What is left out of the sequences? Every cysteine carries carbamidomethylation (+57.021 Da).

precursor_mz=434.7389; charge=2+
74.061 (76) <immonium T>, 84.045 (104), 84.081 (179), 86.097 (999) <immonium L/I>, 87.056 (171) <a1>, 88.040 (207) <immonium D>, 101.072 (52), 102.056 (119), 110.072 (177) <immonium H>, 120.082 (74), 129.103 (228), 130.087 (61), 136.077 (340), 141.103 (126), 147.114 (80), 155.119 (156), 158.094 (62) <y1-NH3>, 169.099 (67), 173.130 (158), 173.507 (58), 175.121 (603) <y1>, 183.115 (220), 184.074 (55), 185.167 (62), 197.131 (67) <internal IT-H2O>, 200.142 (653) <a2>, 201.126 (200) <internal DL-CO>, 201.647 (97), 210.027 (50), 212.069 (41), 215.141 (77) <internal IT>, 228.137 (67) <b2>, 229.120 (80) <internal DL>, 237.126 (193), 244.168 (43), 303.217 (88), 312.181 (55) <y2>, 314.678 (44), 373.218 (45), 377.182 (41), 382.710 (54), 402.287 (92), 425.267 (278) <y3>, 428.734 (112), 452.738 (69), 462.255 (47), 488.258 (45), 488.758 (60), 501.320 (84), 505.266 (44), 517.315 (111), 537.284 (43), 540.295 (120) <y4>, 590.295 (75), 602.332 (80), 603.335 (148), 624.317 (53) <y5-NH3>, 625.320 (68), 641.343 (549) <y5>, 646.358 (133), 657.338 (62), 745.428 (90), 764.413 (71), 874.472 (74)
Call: NITDLHR (near certain, 98%)
Chemical formula: C36H61N13O12
Calculated monoisotopic mass: 867.4563 Da
Precursor mass error: +8.0 ppm
Intensity explained: 51%
Bond coverage: 5 of 6
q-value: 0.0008
Species: Saccharomyces cerevisiae
Measured neutral mass: 867.463 Da

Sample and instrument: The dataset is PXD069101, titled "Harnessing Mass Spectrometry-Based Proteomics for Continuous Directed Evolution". The sample was taken from Saccharomyces cerevisiae. Yeast OrthoRep populations carrying the Arabidopsis methionine synthases AtMS1 or AtMS2 were continuously evolved under rising selenomethionine in methionine-free medium. Label-free untargeted proteomics compared evolved with unevolved (starter) populations of each enzyme to assess target enzyme abundance and host methionine metabolic adaptation. Experimental condition: method: nano C18 LC, Orbitrap Fusion DDA, label-free. Protease for the digest: trypsin. Spectra were acquired by HCD fragmentation.